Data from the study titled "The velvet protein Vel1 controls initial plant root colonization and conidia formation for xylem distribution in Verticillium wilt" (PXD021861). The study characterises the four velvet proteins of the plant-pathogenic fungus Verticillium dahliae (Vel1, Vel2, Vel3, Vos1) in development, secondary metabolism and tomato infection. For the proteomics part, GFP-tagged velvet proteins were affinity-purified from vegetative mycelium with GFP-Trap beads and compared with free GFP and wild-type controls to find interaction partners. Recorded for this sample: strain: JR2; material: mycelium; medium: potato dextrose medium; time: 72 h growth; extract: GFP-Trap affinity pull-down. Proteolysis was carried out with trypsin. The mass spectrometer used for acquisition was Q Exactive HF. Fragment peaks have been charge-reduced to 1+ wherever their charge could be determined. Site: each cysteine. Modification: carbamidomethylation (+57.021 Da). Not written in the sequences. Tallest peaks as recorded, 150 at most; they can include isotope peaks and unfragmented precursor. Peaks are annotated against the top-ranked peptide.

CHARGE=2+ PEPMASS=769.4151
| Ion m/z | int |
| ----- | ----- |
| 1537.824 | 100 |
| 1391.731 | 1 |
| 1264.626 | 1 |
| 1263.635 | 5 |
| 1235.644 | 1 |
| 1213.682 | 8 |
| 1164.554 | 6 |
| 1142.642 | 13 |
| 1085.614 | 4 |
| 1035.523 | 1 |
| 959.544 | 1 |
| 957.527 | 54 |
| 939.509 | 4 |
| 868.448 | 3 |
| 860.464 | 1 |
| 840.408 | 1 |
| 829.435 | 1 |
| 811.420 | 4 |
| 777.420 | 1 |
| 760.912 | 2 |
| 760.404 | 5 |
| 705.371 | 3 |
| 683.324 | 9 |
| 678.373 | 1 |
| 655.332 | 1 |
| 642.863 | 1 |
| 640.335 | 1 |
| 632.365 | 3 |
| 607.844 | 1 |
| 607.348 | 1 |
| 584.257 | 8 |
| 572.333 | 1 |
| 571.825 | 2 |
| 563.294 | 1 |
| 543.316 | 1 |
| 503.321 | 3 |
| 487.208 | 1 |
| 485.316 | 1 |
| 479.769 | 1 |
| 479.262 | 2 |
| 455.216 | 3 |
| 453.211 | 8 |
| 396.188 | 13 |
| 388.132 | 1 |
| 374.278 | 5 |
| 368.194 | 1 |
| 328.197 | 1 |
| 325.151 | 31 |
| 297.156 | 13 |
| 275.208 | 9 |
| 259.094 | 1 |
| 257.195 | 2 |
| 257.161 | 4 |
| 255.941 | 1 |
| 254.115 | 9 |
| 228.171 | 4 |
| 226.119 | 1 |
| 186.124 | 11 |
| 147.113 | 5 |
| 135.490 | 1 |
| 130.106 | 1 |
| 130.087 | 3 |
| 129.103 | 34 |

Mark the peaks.
- y1-H2O, 129.103
- y1-NH3, 130.087
- y1-H2O iso1, 130.106
- y1, 147.113
- internal-GK, 186.124
- a3, 226.119
- internal-VK, 228.171
- b3, 254.115
- internal-AGK, 257.161
- y2-H2O, 257.195
- internal-EE, 259.094
- y2, 275.208
- a4, 297.156
- b4, 325.151
- internal-AAGK, 328.197
- a5, 368.194
- y3, 374.278
- b5, 396.188
- b6, 453.211
- internal-PVEE, 455.216
- y8++, 479.262
- internal-VEEE, 487.208
- y4, 503.321
- y9++, 543.316
- b7-H2O, 563.294
- y10++, 571.825
- internal-PVEEE, 584.257
- y11++, 607.348
- y5, 632.365
- y12++, 642.863
- internal-PVEEEV, 683.324
- p-H2O++, 760.404
- p-H2O++ iso1, 760.912
- b9, 777.420
- y8-H2O, 939.509
- y8, 957.527
- b11, 1035.523
- y9, 1085.614
- y10, 1142.642
- b12, 1164.554
- y11, 1213.682
- b13, 1263.635
- b14, 1391.731
- p, 1537.824

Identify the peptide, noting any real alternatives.
- (pyro)-QAAAAGKPVEEEVKK: almost certain, 99%

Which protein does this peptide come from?
40S ribosomal protein S8 (VDGE_07517, A0A444RKI7), residues 165 to 179 (not unique: other genes encoding it, 1).

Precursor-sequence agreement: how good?
Theoretical m/z = 769.4147, thus error = +0.6 ppm.

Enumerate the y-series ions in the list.
y1, y2, y3, y4, y5, y8, y9, y10, y11 and y12.